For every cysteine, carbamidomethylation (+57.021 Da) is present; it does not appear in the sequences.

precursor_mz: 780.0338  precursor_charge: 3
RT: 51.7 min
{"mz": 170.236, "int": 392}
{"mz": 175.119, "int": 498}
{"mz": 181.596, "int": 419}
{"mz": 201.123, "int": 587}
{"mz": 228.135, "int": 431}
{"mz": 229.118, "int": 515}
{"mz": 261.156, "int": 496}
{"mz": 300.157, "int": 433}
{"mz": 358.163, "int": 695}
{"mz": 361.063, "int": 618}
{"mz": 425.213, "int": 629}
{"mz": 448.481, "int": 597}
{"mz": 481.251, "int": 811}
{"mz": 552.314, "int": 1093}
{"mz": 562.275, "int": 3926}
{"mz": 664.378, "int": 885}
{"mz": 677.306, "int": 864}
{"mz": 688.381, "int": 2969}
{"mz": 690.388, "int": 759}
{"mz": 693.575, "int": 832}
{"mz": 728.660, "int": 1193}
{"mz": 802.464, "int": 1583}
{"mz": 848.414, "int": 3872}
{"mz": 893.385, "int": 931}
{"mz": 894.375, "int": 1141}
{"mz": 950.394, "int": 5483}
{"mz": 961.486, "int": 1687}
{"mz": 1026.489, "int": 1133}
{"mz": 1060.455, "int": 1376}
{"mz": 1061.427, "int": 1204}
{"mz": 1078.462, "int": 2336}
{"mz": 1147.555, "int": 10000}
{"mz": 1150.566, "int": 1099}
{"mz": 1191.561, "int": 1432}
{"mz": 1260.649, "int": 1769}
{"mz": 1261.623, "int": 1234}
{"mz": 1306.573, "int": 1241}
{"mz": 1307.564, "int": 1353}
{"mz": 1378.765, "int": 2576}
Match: GRVFEVCLADLQGSEDHSYR (confidence 99%)
Formula: C99H152N30O34S
Calculated monoisotopic mass: 2337.0808 Da
Source protein: Small ribosomal subunit protein eS1 (RPS1, P40910)
Residues: 63-82
Stretches of unproven order: G1-V6, S14-E15, S18-Y19
Marked peaks: 175.119 -> y1+; 201.123 -> internal EV-CO; 229.118 -> internal EV; 300.157 -> internal LAD; 425.213 -> y3+; 481.251 -> b8++; 562.275 -> y4+; 677.306 -> y5+; 688.381 -> b6+; 848.414 -> b7+; 893.385 -> y7+; 950.394 -> y8+; 961.486 -> b8+; 1060.455 -> y9-H2O+; 1061.427 -> y9-NH3+; 1078.462 -> y9+; 1147.555 -> b10+; 1191.561 -> y10+; 1260.649 -> b11+; 1306.573 -> y11+

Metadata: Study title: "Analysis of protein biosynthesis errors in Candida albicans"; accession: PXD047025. The biological source of the sample is Candida albicans. For digestion, trypsin was used. Acquisition was done on Q Exactive.